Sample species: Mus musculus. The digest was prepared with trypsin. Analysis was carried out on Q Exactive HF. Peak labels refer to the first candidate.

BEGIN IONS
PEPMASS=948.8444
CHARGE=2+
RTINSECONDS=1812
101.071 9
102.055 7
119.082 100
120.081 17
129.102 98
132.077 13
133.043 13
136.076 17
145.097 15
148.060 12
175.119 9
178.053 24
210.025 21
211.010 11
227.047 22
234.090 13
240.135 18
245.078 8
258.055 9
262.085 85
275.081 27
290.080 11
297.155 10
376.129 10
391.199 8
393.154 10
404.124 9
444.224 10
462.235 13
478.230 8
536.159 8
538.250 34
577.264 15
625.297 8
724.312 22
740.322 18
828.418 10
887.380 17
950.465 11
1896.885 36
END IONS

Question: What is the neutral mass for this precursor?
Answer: With 1.00728 as the proton mass, (m/z − 1.00728) × 2 = 1895.674 Da.

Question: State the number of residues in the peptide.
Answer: Length: 15 residues.

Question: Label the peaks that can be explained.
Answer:
mz,ion
148.060,y1
538.250,y4
724.312,y6
887.380,y7
262.085,b2
376.129,b3
536.159,b4
245.078,y2-H2O
234.090,a2
391.199,int KFD
404.124,int NC(+57.02)E
462.235,int GEKF
478.230,int YGEK
102.055,imm E
120.081,imm F
133.043,imm C(cam)
136.076,imm Y

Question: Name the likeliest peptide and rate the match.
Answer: TC(+57.02)NC(+57.02)ETEDYGEKFDE
Confidence: very strong
Close rivals: n/a